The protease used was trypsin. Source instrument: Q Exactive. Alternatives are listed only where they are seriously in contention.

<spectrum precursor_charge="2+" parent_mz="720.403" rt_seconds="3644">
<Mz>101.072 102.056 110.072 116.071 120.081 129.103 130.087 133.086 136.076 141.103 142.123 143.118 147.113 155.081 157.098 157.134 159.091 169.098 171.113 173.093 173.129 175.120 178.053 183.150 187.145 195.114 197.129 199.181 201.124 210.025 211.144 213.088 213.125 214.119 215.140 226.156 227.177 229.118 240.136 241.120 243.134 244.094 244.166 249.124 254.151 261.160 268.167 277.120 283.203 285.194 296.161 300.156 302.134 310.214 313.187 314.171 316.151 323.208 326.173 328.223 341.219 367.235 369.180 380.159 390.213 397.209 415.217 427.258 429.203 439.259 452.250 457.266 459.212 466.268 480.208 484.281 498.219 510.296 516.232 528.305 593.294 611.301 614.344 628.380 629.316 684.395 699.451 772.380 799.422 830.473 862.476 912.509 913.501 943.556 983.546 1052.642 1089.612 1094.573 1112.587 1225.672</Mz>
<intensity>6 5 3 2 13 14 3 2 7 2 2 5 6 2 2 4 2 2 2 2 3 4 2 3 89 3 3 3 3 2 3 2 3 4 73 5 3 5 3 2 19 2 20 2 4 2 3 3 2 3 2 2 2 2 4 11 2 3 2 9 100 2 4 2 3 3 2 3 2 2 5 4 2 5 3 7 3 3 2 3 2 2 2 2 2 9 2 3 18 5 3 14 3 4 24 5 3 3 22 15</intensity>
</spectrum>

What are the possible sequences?
1. TLLEAIDSIE(+14.02)PPK | high, 90%

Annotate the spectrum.
m/z 341.219: y3
m/z 187.145: a2
m/z 215.140: b2
m/z 983.546: y9
m/z 1112.587: y10
m/z 244.166: y2
m/z 243.134: int(LE)
m/z 799.422: y7
m/z 1225.672: y11
m/z 129.103: y1-H2O
m/z 912.509: y8
m/z 314.171: int(LEA)
m/z 684.395: y6
m/z 328.223: b3
m/z 484.281: y4
m/z 147.113: y1
m/z 229.118: int(ID)
m/z 466.268: y4-H2O
m/z 226.156: y2-H2O
m/z 102.056: imm(E)
m/z 457.266: b4
m/z 323.208: y3-H2O
m/z 510.296: b5-H2O
m/z 197.129: b2-H2O
m/z 130.087: y1-NH3
m/z 213.125: int(E(+14.02)P-CO)
m/z 199.181: int(LL-CO)
m/z 227.177: int(LL)
m/z 427.258: int(LLEA)
m/z 201.124: int(SI)
m/z 173.129: int(SI-CO)
m/z 1094.573: y10-H2O
m/z 195.114: int(PP)
m/z 528.305: b5
m/z 316.151: int(IDS)
m/z 459.212: int(DSIE(+14.02))
m/z 300.156: int(AID)
m/z 310.214: b3-H2O
m/z 241.120: int(E(+14.02)P)
m/z 429.203: int(EAID)
m/z 296.161: int(LEA-H2O)
m/z 439.259: b4-H2O

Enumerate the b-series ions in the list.
b2, b3, b4 and b5.

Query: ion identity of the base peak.
It is y3 at m/z 341.219: the last 3 residues (PPK), charge 1+.